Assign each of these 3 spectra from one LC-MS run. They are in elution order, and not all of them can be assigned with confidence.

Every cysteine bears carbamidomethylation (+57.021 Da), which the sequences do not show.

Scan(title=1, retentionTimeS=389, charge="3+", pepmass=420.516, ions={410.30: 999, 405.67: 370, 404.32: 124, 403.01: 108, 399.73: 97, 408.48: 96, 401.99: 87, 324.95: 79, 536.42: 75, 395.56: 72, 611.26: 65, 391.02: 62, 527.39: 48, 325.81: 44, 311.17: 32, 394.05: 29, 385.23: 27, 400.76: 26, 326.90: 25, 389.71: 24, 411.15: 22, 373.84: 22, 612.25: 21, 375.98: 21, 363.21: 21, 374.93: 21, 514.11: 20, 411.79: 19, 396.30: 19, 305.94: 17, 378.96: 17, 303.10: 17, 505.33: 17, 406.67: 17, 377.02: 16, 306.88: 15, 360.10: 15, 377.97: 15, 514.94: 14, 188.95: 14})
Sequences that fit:
1) CRMSDVFCGK 0.50
Peak labels: 363.21 (y6^2)

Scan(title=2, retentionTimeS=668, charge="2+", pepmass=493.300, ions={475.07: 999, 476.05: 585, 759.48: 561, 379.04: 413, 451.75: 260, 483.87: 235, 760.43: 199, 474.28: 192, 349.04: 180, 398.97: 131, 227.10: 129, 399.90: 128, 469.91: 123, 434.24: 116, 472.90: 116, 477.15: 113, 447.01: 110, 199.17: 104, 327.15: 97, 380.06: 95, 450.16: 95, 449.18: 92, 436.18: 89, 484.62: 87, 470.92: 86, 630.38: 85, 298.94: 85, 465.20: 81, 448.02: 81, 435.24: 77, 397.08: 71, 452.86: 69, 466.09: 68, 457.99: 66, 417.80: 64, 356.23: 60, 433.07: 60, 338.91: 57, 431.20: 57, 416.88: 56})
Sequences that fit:
1) LLEIQIEK 0.75
Peak labels: 759.48 (y6), 760.43 (y6 isotope), 227.10 (b2), 199.17 (a2), 630.38 (y5), 356.23 (b3)

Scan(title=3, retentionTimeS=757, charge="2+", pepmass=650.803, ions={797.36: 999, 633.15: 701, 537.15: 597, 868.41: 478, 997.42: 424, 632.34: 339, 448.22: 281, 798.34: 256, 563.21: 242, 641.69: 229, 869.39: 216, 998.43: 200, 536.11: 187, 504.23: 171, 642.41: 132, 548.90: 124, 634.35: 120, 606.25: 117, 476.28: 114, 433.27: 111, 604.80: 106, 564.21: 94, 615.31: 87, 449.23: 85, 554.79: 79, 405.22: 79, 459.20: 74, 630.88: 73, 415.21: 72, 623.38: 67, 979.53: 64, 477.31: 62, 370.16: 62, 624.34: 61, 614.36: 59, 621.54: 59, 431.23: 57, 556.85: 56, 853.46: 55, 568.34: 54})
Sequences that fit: no peptide assigned

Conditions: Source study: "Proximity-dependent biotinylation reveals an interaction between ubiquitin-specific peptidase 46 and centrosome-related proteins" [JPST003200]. Organism of origin: Mus musculus. The sample: strain: Neuro2a; material: cells; treatment: biotin; extract: streptavidin pull-down, SDS-PAGE gel slice, in-gel trypsin digest; method: nanoLC C18, LTQ-Orbitrap Velos Pro, data-dependent CID. Digestion of the proteins employed trypsin. Expect fragment mass errors of up to 0.5 m/z.